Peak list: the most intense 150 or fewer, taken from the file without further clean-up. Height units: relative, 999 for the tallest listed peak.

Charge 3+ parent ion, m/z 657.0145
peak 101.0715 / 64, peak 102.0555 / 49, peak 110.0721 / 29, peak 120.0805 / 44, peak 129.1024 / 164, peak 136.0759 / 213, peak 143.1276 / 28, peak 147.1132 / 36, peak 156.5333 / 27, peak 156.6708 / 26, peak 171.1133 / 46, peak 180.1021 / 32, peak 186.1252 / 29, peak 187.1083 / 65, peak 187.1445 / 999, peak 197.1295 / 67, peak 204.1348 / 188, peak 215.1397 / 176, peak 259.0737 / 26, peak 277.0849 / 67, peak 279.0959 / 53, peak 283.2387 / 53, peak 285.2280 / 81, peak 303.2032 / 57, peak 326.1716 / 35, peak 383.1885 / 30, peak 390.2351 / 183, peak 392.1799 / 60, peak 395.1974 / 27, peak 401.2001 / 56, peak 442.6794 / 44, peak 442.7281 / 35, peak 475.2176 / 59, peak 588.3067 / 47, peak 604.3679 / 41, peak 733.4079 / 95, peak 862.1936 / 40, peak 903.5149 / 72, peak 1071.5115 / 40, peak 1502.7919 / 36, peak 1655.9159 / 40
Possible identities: {"TILDYLM[Oxidation]EAGLETISVGK": "90%"}
Modified residues: oxidation on M7; Theoretical neutral mass: 1968.0125 Da; Error: +4.6 ppm; Matched intensity: 77%; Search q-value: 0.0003; Neutral mass: 1968.022 Da; Stretches of unproven order: T1-I2, L3-A9, G10-L11, T13-I14
Labelled peaks: 102.0555 E immonium | 129.1024 y1-H2O | 136.0759 Y immonium | 147.1132 y1 | 171.1133 internal-GL | 186.1252 y2-H2O | 187.1083 y2-NH3 | 187.1445 a2 | 197.1295 b2-H2O | 204.1348 y2 | 215.1397 b2 | 259.0737 internal-M[Oxidation]E-H2O | 277.0849 internal-M[Oxidation]E | 279.0959 internal-DY | 303.2032 y3 | 390.2351 y4 | 392.1799 internal-LDY | 588.3067 b5-H2O | 604.3679 y6 | 733.4079 y7 | 903.5149 y9

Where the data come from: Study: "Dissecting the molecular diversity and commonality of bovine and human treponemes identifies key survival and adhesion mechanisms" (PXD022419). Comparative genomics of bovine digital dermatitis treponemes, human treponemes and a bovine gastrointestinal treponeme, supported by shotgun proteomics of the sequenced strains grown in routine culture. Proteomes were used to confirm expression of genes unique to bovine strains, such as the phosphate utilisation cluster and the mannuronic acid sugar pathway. Conditions of this sample: material: cell pellet. Proteolysis was carried out with trypsin. MS/MS acquired on Q Exactive.